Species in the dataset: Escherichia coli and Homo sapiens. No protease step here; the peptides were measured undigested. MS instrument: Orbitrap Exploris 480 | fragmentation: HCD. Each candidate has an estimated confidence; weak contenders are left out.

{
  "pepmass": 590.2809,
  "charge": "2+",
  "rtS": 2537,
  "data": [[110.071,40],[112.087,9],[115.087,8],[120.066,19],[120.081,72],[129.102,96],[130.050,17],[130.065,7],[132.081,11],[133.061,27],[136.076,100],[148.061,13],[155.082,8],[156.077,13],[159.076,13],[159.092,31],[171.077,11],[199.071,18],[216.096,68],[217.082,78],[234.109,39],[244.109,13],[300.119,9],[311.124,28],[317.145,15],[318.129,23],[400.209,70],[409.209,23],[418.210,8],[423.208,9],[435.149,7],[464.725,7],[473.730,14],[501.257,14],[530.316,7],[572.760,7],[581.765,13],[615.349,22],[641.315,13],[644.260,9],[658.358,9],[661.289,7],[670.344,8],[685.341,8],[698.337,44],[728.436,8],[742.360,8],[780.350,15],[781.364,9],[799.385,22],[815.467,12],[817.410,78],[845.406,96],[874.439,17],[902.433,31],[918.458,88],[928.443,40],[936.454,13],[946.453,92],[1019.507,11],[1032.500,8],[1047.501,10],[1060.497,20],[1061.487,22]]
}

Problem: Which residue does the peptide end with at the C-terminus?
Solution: Threonine (T)

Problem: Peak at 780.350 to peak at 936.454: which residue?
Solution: That is a gap of 156.104, so it matches arginine (R) (residue mass 156.101).

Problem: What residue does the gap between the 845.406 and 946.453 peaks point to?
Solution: The observed gap, 101.047, agrees with the residue mass of threonine (T), 101.048.

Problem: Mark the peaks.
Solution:
m/z 120.07: y1
m/z 234.11: y2
m/z 780.35: y8
m/z 936.45: y9
m/z 244.11: b2
m/z 400.21: b3
m/z 641.32: b6
m/z 698.34: b7
m/z 845.41: b8
m/z 423.21: b8²⁺
m/z 946.45: b9
m/z 473.73: b9²⁺
m/z 1060.50: b10
m/z 216.10: y2-H2O
m/z 217.08: y2-NH3
m/z 317.15: y3-H2O
m/z 318.13: y3-NH3
m/z 928.44: b9-H2O
m/z 464.73: b9-H2O²⁺
m/z 670.34: a7
m/z 817.41: a8
m/z 918.46: a9
m/z 1032.50: a10
m/z 581.77: prec-NH3²⁺
m/z 155.08: PG internal
m/z 112.09: immonium R-NH3
m/z 120.08: immonium F
m/z 159.09: immonium W

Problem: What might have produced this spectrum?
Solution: GWRPGSGFTNT, firm

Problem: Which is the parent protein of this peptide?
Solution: Pyruvate kinase PKM (PKM, P14618, Homo sapiens), residues 514 to 524.